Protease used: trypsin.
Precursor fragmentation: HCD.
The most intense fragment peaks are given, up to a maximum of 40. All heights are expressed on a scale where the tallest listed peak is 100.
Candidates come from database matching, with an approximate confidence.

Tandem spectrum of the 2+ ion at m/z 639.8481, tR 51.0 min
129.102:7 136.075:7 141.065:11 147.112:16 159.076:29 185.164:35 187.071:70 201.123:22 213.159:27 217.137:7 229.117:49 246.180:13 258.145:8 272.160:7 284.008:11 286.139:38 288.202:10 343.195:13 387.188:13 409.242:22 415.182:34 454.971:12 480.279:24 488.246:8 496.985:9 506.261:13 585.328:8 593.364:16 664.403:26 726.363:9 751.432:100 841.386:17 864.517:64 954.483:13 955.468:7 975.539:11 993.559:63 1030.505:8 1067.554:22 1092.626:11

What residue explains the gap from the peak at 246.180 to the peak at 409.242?
The residue mass of tyrosine (Y) is 163.063, which matches the gap of 163.062.

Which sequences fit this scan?
GEVEISALAYVK
Chance of being right: 99%
Other possibilities: none close

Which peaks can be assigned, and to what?
129.10	y1-H2O
136.08	Imm-Y
147.11	y1
159.08	a2
187.07	b2
201.12	IS internal
229.12	EV internal
246.18	y2
258.15	a3
272.16	ISA internal
286.14	b3
343.20	SALA internal
387.19	a4
409.24	y3
415.18	b4
480.28	y4
593.36	y5
664.40	y6
751.43	y7
864.52	y8
975.54	y9-H2O
993.56	y9
1092.63	y10